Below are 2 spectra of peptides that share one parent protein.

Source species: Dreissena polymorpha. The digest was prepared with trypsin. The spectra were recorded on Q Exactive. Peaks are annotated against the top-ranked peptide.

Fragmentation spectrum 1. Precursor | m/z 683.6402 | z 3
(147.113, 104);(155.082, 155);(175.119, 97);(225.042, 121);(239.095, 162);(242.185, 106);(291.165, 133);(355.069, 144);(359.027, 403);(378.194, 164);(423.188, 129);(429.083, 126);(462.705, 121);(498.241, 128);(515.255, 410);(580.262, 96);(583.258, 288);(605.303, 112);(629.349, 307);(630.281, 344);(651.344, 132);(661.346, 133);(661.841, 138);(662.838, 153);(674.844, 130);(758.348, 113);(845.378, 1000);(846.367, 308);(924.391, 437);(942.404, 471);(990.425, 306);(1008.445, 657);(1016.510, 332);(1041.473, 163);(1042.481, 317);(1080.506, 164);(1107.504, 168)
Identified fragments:
147.113  y1 +K
291.165  y3 +GS
378.194  y4 +S
515.255  y5 +H
630.281  y6 +D
758.348  y7 +Q
845.378  y8 +S
423.188  y8^2
1008.445  y9 +Y
1107.504  y10 +V
155.082  b2 +GP
583.258  b5 +YQH
942.404  b10
1041.473  b11 +V
990.425  y9-H2O
924.391  b10-H2O
462.705  b10-H2O^2
Assignment: GPYQHGGSGTVYSQDHSGSK (99%)

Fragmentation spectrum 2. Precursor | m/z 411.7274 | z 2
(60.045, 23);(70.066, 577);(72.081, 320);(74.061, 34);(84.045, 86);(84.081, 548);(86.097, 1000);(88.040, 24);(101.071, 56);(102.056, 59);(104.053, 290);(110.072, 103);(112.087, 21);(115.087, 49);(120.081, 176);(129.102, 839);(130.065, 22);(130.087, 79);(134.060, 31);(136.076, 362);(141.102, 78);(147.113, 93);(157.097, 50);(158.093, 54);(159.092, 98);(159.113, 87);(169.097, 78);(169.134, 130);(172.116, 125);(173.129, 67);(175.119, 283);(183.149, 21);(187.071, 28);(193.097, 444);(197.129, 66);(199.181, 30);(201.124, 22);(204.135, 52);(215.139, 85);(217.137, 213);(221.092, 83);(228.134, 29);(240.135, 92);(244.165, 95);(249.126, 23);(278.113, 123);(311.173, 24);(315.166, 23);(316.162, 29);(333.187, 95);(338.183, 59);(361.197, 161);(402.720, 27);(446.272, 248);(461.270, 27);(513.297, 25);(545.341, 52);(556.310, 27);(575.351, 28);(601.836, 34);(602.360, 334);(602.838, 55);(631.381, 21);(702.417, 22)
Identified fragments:
175.119  y1 +R
333.187  y3 +SA
446.272  y4 +I
545.341  y5 +V
602.360  y6 +G
221.092  b2 +GY
278.113  b3 +G
158.093  y1-NH3
316.162  y3-NH3
193.097  a2
402.720  prec-H2O^2
129.102  internal-GV-CO
157.097  internal-GV
173.129  internal-IS-CO
201.124  internal-IS
60.045  imm S
72.081  imm V
86.097  imm L/I
112.087  imm R-NH3
136.076  imm Y
Assignment: GYGVISAR (98%)

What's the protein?
F5/8 type C domain-containing protein (DPMN_003957, A0A9D4MPW6).